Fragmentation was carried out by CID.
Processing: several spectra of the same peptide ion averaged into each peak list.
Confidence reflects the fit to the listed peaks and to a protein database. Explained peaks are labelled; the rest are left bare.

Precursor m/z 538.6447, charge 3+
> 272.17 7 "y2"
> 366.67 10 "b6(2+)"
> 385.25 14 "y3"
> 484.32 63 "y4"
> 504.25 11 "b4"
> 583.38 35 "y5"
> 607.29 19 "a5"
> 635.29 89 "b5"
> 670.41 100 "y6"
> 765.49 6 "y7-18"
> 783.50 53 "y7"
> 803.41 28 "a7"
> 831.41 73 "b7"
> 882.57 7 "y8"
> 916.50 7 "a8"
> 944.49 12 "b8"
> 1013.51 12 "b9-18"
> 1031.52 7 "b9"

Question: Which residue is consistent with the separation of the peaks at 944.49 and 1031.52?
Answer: The distance between the peaks is 87.03, which fits the residue mass of serine (S), 87.03.

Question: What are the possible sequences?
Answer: YRPSMPVLSVVIPR, probability 99%

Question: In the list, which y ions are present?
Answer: y2, y3, y4, y5, y6, y7 and y8.